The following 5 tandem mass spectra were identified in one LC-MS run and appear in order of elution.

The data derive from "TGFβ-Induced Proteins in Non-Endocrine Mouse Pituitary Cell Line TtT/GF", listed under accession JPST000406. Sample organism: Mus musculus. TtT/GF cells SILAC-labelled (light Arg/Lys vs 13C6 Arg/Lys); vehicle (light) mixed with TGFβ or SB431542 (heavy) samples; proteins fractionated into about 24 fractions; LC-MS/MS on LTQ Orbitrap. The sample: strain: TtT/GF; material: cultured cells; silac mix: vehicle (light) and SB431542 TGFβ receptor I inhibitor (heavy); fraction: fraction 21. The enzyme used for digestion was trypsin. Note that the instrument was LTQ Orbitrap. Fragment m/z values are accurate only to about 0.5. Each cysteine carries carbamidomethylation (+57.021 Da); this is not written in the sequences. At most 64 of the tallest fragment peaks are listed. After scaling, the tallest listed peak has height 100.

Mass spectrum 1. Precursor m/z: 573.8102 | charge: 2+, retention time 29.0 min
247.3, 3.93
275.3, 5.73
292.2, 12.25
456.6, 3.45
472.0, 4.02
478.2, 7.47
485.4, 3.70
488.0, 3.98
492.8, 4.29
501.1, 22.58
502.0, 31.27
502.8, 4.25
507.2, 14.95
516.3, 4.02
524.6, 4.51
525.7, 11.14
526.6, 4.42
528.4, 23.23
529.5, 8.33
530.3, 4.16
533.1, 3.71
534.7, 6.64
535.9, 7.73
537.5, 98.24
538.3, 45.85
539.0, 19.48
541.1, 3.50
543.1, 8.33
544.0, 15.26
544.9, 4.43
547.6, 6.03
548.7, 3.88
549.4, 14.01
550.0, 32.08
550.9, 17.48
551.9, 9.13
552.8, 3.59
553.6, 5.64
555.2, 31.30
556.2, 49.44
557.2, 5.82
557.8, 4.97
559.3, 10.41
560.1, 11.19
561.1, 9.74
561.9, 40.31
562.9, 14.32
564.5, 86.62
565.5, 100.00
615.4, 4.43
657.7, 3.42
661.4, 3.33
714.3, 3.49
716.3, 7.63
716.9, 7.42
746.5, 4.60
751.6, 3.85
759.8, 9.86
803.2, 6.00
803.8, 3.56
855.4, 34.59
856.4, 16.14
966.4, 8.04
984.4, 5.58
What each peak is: b2-NH3 275.3, b2 292.2, y8²⁺ 492.8, y4 564.5, y5 661.4, b6 746.5, y7 855.4, y7 isotope 856.4, b8 966.4, y8 984.4
Rank 1: R[+6.0201]EPPPYGYR[+6.0201] - confident, 99%
Intensity explained: 19% | Bonds covered: 6 of 8 | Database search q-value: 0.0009

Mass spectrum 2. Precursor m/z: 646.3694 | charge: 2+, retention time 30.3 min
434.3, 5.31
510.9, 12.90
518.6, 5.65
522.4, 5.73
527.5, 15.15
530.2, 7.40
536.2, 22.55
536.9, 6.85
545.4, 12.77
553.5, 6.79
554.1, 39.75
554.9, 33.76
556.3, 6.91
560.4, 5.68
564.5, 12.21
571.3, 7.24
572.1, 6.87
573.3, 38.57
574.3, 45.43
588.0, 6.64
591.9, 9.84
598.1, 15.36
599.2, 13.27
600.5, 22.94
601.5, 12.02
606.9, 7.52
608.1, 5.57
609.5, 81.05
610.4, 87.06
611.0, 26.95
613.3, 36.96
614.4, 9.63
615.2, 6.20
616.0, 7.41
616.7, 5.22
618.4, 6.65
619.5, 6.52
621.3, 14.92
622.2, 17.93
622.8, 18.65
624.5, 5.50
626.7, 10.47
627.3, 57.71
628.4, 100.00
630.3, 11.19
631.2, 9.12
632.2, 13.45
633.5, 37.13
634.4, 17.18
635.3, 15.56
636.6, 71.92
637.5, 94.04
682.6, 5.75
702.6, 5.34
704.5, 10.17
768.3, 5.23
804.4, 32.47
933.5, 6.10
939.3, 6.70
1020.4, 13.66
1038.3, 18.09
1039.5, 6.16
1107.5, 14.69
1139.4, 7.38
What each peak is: y9²⁺ or b10-H2O²⁺ 510.9, y10²⁺ 554.1, y11²⁺ 611.0, y5 613.3, y5 isotope 614.4, parent-H2O²⁺ 637.5, y7 804.4, y8 933.5, b9 939.3, y9 1020.4, b10 1038.3, b10 isotope 1039.5, y10 1107.5, b11 1139.4
Rank 1: ALSSEGK[+6.0201]PYVTK[+6.0201] - confident, 99%
Intensity explained: 25% | Bonds covered: 9 of 11 | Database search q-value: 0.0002

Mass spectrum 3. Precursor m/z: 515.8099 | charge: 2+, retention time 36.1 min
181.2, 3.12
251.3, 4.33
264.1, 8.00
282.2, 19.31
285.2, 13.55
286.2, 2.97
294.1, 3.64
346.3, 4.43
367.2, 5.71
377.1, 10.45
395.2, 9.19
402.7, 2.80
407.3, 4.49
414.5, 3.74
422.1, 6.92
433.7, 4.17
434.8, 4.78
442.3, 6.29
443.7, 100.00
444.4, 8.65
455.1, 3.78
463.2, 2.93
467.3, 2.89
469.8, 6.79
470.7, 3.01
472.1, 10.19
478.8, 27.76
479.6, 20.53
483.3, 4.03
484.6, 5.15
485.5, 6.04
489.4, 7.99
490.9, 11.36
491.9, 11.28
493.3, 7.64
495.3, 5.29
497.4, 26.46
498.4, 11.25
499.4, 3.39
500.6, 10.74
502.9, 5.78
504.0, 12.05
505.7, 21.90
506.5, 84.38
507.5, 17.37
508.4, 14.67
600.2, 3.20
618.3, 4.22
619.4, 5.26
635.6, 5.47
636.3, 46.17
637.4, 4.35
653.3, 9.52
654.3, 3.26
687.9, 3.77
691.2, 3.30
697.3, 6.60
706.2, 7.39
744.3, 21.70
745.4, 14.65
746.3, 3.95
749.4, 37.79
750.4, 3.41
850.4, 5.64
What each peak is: y1 181.2, b3-H2O 264.1, b3 282.2, y2 294.1, b4-H2O 377.1, b4 395.2, y3 407.3, y7²⁺ 443.7, parent-H2O²⁺ 506.5, y5-NH3 619.4, y5 636.3, y5 isotope 637.4, y6 749.4, y6 isotope 750.4, b8 850.4
Rank 1: SGHIQTLLR[+6.0201] - confident, 99%
Intensity explained: 45% | Bonds covered: 6 of 8 | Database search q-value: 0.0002

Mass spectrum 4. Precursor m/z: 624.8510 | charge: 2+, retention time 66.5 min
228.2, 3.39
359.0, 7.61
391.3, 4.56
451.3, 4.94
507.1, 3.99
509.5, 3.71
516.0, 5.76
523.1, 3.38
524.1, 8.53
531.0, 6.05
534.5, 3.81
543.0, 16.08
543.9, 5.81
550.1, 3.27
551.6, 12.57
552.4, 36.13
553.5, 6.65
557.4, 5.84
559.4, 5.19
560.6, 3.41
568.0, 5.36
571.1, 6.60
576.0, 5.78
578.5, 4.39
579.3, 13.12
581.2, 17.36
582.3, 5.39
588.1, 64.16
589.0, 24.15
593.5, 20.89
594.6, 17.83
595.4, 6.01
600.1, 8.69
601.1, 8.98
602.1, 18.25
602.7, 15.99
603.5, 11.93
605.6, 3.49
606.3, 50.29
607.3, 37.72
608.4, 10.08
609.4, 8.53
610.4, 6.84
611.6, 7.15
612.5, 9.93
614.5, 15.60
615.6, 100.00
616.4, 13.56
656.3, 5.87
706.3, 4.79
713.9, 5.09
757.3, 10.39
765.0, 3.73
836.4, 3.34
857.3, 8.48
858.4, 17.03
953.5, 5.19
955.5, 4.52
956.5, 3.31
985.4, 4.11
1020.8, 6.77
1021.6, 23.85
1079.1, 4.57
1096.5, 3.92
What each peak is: b2 228.2, b3 391.3, parent-H2O²⁺ 615.6, y6 757.3, y7 858.4, a8 955.5, y8 1021.6, b9 1096.5
Rank 1: LNYTYSQLLK[+6.0201] - confident, 99%
Intensity explained: 21% | Bonds covered: 4 of 9 | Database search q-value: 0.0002

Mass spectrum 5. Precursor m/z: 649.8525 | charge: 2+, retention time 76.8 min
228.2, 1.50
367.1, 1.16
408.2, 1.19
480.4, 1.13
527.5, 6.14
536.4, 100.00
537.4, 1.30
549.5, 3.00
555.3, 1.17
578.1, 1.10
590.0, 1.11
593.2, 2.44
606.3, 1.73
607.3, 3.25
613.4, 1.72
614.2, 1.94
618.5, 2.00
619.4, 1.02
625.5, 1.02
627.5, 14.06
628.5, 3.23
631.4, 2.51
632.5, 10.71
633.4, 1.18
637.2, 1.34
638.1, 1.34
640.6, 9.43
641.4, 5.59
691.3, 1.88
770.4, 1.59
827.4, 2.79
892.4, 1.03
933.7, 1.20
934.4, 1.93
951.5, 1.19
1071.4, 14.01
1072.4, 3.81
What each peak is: y9²⁺ 536.4, y10²⁺ 593.2, parent-H2O²⁺ 640.6, y7 827.4, y9 1071.4, y9 isotope 1072.4
Rank 1: LNPFGNTFLNR[+6.0201] - confident, 99%
Intensity explained: 62% | Bonds covered: 3 of 10 | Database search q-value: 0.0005